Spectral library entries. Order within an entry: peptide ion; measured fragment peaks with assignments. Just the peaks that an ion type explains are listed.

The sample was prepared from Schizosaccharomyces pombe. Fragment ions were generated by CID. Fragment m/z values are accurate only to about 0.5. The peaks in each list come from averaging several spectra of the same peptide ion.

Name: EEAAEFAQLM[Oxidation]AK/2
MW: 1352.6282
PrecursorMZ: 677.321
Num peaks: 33
218.2 5 y2
312.2 17 b3-H2O
330.2 4 b3
348.2 6 y3-NH3
365.2 28 y3
383.2 25 b4-H2O
477.4 4 y8^2
478.3 38 y4
512.2 30 b5-H2O
513.2 5 b5-H2O isotope
530.2 9 b5
548.3 8 y10^2
588.3 4 y5-H2O
606.3 47 y5
607.4 4 y5 isotope
659.2 50 b6-H2O
730.2 22 b7-H2O
748.3 10 b7
824.4 100 y7
825.4 10 y7 isotope
858.3 7 b8-H2O
876.3 11 b8
935.5 4 y8-H2O
953.4 50 y8
954.5 6 y8 isotope
971.4 23 b9-H2O
989.4 14 b9
1024.5 13 y9
1095.5 14 y10
1118.4 10 b10-H2O
1136.4 11 b10
1189.4 6 b11-H2O
1207.4 7 b11
Probability correct: 99%